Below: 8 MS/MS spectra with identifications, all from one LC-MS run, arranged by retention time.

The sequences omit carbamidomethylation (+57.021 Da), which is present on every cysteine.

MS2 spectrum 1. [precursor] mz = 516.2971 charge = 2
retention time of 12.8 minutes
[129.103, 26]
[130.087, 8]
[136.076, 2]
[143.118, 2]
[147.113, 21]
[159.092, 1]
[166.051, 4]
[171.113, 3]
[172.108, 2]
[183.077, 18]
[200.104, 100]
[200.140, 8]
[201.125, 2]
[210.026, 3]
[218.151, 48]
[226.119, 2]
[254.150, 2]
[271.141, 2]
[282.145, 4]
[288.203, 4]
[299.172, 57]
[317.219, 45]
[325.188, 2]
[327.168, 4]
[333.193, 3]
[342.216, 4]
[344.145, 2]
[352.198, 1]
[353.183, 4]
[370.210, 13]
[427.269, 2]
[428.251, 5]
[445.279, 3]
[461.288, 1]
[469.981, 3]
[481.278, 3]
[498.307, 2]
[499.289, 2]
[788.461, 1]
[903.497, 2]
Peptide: KDEVVKWK
How sure: very likely, 90%
Chemical formula: C48H78N12O13
Calculated mass: 1030.5811 Da
Error: -1.4 ppm
Ion assignments:
y1 +K 147.113
y2 +W 333.193
y3 +K 461.288
y6 +EVV 788.461
y7 +D 903.497
y1-H2O 129.103
y1-NH3 130.087
b2-H2O 226.119
W immonium 159.092

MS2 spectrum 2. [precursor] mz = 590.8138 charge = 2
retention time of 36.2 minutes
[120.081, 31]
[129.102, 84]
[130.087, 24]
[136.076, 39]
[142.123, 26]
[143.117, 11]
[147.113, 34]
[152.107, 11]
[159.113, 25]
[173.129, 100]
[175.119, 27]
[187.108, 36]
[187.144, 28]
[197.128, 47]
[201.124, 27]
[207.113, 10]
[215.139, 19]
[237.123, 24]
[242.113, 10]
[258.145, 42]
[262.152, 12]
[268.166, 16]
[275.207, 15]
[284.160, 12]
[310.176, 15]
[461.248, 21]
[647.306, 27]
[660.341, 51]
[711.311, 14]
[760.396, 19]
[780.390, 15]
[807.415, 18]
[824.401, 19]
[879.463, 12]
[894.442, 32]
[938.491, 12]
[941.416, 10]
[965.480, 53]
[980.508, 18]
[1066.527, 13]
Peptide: SLTVENFDKK
How sure: near certain, 99%
Chemical formula: C52H85N13O18
Calculated mass: 1179.6136 Da
Error: -0.4 ppm
Ion assignments:
y1 +K 147.113
y2 +K 275.207
y6 780.390
y7 +V 879.463
y8 +T 980.508
b2 +SL 201.124
y1-H2O 129.102
y1-NH3 130.087
b3-H2O 284.160
a2 173.129
F immonium 120.081

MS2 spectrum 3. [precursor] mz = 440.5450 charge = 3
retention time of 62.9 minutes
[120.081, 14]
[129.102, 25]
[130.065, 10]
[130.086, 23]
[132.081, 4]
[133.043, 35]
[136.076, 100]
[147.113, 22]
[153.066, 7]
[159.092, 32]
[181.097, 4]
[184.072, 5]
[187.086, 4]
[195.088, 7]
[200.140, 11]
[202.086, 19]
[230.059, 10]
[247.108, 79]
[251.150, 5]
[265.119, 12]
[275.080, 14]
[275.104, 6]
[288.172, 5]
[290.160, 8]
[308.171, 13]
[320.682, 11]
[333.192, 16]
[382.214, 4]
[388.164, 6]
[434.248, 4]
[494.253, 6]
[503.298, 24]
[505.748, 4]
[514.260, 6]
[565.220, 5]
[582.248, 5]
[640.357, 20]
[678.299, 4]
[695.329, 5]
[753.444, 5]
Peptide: EYCNLHGLWK
How sure: near certain, 99%
Chemical formula: C60H86N16O16S
Calculated mass: 1318.6128 Da
Error: +0.2 ppm
Ion assignments:
y1 +K 147.113
y2 +W 333.192
y4 +GL 503.298
y5 +H 640.357
y5(2+) 320.682
y6 +L 753.444
y7(2+) +N 434.248
y8(2+) +C 514.260
y1-H2O 129.102
y1-NH3 130.086
y8-NH3(2+) 505.748
b2-H2O 275.104
a2 265.119
internal HG 195.088
internal LH 251.150
internal CN 275.080
internal LHG 308.171
internal CNL 388.164
internal HGLW 494.253
C(cam) immonium 133.043
Y immonium 136.076
W immonium 159.092

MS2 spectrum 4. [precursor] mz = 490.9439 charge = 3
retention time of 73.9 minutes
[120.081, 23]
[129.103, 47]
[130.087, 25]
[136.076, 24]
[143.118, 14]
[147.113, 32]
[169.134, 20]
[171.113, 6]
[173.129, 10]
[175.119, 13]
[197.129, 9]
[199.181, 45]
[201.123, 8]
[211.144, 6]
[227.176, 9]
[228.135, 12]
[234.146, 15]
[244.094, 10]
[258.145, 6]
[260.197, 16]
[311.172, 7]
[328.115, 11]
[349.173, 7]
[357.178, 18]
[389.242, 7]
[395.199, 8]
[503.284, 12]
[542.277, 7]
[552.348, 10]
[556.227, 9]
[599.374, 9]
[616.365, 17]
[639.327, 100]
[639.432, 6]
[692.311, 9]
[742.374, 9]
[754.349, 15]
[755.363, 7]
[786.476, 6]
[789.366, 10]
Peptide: IGKDEAAGLINEIK
How sure: near certain, 99%
Chemical formula: C64H111N17O22
Calculated mass: 1469.8090 Da
Error: +0.6 ppm
Ion assignments:
y1 +K 147.113
y2 +I 260.197
y3 +E 389.242
y4 +N 503.284
y5 +I 616.365
y7 +GL 786.476
b2 +IG 171.113
b8 742.374
y1-H2O 129.103
y1-NH3 130.087
a2 143.118
internal INE 357.178

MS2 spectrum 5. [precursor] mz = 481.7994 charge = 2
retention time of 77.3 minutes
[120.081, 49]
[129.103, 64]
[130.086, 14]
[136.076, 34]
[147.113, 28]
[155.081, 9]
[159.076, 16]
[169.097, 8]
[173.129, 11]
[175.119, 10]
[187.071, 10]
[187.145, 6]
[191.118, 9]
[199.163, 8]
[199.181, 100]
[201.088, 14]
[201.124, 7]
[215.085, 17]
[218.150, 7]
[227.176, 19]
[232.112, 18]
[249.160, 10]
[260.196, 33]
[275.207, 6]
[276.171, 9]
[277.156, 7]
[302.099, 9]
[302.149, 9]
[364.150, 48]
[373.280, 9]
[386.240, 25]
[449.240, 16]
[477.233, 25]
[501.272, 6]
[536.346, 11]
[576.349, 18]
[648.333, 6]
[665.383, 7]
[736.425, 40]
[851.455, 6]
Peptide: LIAEYILK
How sure: near certain, 99%
Chemical formula: C47H79N9O12
Calculated mass: 961.5848 Da
Error: -0.6 ppm
Ion assignments:
y1 +K 147.113
y2 +L 260.196
y3 +I 373.280
y4 +Y 536.346
y5 +E 665.383
y6 +A 736.425
b2 +LI 227.176
y1-H2O 129.103
y1-NH3 130.086
a2 199.181
internal AEY 364.150
internal IAEY 477.233
Y immonium 136.076

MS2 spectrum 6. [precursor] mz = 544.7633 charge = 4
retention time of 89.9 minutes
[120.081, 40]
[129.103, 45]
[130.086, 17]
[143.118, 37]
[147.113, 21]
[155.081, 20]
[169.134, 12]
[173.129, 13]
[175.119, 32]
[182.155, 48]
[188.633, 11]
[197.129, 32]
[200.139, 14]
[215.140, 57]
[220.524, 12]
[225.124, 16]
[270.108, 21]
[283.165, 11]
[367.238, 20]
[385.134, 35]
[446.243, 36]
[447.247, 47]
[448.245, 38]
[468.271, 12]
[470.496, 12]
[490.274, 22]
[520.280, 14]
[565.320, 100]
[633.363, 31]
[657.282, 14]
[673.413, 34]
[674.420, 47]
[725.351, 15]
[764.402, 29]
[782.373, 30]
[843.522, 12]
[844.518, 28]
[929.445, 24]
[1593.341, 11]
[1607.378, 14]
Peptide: KYDLLMVPGDDFGCPGHVR
How sure: near certain, 99%
Chemical formula: C96H146N26O28S2
Calculated mass: 2175.0241 Da
Error: -0.0 ppm
Ion assignments:
y1 +R 175.119
y4 +GHV 468.271
y5 +P 565.320
y5(2+) 283.165
y6 +C 725.351
y7 +G 782.373
y8 +F 929.445
y12(2+) 657.282
b4 520.280
b5 +L 633.363
b6 +M 764.402
internal PGD 270.108
internal PGDD 385.134
F immonium 120.081

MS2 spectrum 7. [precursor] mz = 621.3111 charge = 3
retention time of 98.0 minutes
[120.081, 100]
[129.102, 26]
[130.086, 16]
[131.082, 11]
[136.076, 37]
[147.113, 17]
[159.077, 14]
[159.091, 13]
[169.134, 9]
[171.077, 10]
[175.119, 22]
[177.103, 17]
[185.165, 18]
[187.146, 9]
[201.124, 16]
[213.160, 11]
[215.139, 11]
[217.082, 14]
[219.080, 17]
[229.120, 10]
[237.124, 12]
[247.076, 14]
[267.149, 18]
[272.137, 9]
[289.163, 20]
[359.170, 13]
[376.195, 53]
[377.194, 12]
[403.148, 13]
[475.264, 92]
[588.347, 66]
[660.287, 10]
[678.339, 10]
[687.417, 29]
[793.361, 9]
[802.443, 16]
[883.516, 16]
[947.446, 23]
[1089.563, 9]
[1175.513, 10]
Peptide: SAGDTIDISEADVIVSGGR
How sure: near certain, 99%
Chemical formula: C76H128N22O32
Calculated mass: 1860.9065 Da
Error: +2.7 ppm
Ion assignments:
y1 +R 175.119
y3 +GG 289.163
y4 +S 376.195
y5 +V 475.264
y6 +I 588.347
y7 +V 687.417
y8 +D 802.443
y11 +SEA 1089.563
b2 +SA 159.077
b7 660.287
b12 1175.513
y3-NH3 272.137
y4-NH3 359.170
a2 131.082
internal VI-CO 185.165
internal TI-CO 187.146
internal IS 201.124
internal VI 213.160
internal TI 215.139
internal DT 217.082
internal ID 229.120
internal SEAD 403.148

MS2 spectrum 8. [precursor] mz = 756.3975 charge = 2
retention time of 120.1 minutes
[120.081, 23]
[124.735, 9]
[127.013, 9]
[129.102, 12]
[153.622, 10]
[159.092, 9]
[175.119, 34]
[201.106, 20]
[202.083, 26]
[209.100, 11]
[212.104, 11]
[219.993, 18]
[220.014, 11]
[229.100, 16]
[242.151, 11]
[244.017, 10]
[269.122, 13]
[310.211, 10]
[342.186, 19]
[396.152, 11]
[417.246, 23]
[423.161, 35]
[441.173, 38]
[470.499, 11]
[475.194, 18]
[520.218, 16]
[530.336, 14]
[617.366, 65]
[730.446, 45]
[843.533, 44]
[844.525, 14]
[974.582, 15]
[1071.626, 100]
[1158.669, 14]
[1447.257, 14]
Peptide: (-17.03)-QGANSPMLLSLLER
How sure: near certain, 99%
Chemical formula: C65H110N18O21S
Calculated mass: 1510.7814 Da
Error: -0.6 ppm
Ion assignments:
y1 +R 175.119
y3 +LE 417.246
y4 +L 530.336
y5 +S 617.366
y6 +L 730.446
y7 +L 843.533
y8 +M 974.582
y9 +P 1071.626
y10 +S 1158.669
b5 441.173
b5-H2O 423.161
b6-H2O 520.218
a3 212.104
internal PM-CO 201.106
internal NS 202.083
internal PM 229.100
internal PML 342.186

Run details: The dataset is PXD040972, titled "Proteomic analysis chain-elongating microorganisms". A chain-elongating enrichment culture dominated by Clostridium kluyveri was grown in batch bioreactors with ethanol as the only substrate (or with added acetate or butyrate) to test whether the catabolic stoichiometry shifts, for example to direct ethanol-to-hexanoate conversion. Whole-cell shotgun proteomics compared biomass from the inoculum with samples taken at the start of later metabolic phases of the ethanol-only batch, each injected in technical replicate. Experimental condition: organism: Clostridium kluyveri-dominated enrichment culture; material: cell pellet; medium: mineral medium. The digestion used trypsin. Instrument and fragmentation method: Q Exactive, HCD.